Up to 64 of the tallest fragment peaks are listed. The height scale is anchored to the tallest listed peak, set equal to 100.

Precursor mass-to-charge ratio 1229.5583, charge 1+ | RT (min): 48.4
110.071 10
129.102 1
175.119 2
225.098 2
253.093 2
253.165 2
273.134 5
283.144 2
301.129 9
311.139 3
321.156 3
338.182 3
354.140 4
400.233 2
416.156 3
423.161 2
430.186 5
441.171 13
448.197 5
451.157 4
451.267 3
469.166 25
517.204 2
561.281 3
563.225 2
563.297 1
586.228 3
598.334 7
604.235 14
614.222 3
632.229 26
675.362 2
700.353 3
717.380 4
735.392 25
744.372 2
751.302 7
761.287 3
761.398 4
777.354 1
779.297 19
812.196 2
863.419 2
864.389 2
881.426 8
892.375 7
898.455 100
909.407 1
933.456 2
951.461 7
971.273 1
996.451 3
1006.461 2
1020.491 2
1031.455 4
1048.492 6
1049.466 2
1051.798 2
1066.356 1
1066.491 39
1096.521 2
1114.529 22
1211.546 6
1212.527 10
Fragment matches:
338.18: y2 +RY
451.27: y3 +L
598.33: y4 +F
761.40: y5 +Y
898.46: y6 +H
1114.53: y8 +TD
469.17: b4
632.23: b5 +Y
779.30: b6 +F
892.38: b7 +L
1048.49: b8 +R
744.37: y5-NH3
881.43: y6-NH3
996.45: y7-NH3
1096.52: y8-H2O
451.16: b4-H2O
614.22: b5-H2O
761.29: b6-H2O
1031.46: b8-NH3
441.17: a4
604.24: a5
751.30: a6
864.39: a7
1020.49: a8
1211.55: prec-H2O
1212.53: prec-NH3
225.10: internal-DH-CO
253.09: internal-DH
273.13: internal-HY-CO
283.14: internal-YF-CO
301.13: internal-HY
311.14: internal-YF
354.14: internal-TDH
416.16: internal-DHY
448.20: internal-HYF
517.20: internal-TDHY
561.28: internal-HYFL
563.23: internal-DHYF
110.07: H immonium
Suggested sequence: DTDHYFLRY (prob. 0.99)
Theoretical neutral mass: 1228.5513 Da
Error: -0.2 ppm
Share of listed intensity explained: 75%
Protein: GPI-anchor transamidase component PIGT (PIGT, Q969N2)
Observed mass: 1228.551 Da
Order not fixed by the main ion series: T2-D3

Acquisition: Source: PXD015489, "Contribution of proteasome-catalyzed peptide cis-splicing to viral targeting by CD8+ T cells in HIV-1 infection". Species sampled: Homo sapiens. Conditions of this sample: strain: C8166; material: T cell line cells; treatment: uninfected; extract: HLA class I-bound peptides (W6/32 immunoprecipitation). The spectra come from peptides that were not subjected to protease digestion. Spectrometer: Orbitrap Fusion Lumos.